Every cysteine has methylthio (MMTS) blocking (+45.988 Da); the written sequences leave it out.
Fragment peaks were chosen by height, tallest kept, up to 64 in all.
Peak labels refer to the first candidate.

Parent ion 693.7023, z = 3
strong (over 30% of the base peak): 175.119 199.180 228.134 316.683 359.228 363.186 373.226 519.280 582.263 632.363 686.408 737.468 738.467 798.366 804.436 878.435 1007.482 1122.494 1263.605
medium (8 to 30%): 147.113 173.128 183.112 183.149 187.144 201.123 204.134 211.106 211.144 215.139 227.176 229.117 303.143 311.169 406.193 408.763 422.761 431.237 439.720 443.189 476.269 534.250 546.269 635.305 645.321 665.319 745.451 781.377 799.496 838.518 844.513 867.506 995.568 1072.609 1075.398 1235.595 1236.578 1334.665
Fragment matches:
y1 175.12
b5^2+ 316.68
b6^2+ 373.23
b7^2+ 422.76
y7^2+ 439.72
b4 519.28
b5 632.36
b6 745.45
y6 781.38
b7 844.51
y7 878.44
y8 1007.48
b9 1072.61
y9 1122.49
y10 1235.60
y11 1334.67
Proposed sequence: QRPHLIVLDEPTNYLDR (99%)
PTMs: none
Molecular formula: C92H147N27O28
Theoretical neutral mass: 2078.0909 Da
Precursor mass error: -2.8 ppm
Explained intensity: 33%
Backbone bonds with an ion: 9 of 16
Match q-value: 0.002

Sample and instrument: The sample analysed here came from Saccharomyces cerevisiae. Experimental condition: material: whole cell lysate, affinity pulldown eluate; medium: YPD; time: mid-exponential phase. Digestion enzyme: trypsin. Instrument for these spectra: Q Exactive.